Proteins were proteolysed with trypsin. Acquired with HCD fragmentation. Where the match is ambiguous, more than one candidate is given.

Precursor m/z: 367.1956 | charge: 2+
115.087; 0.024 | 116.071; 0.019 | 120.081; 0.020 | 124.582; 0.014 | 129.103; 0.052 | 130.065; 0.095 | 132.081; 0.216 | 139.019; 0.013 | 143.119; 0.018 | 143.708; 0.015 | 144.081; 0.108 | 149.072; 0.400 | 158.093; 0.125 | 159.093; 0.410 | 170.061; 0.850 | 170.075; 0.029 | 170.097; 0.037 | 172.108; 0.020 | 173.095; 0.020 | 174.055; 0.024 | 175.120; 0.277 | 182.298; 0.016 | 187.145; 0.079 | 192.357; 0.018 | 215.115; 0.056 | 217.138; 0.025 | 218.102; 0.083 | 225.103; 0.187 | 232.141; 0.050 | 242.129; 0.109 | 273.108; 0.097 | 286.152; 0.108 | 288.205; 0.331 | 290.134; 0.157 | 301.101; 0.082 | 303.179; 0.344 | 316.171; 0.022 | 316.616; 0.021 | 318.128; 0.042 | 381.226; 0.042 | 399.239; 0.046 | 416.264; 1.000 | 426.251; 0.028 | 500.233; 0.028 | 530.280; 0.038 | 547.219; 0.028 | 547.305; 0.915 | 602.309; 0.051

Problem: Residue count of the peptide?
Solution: The peptide is 6 residues long.

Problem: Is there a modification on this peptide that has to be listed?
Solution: None to report.

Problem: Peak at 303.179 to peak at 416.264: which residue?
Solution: The distance between the peaks is 113.085, which fits the residue mass of leucine or isoleucine (L/I), 113.084.

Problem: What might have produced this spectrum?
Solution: WMLAGR (0.99)

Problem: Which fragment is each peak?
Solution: 416.264 -> y_4 | 547.305 -> y_5 | 159.093 -> W immonium | 303.179 -> y_3 | 175.120 -> y_1 | 290.134 -> a_2 | 158.093 -> y_1-NH3 | 286.152 -> y_3-NH3 | 215.115 -> y_2-NH3 | 232.141 -> y_2 | 399.239 -> y_4-NH3 | 318.128 -> b_2 | 530.280 -> y_5-NH3 | 316.171 -> int(MLA)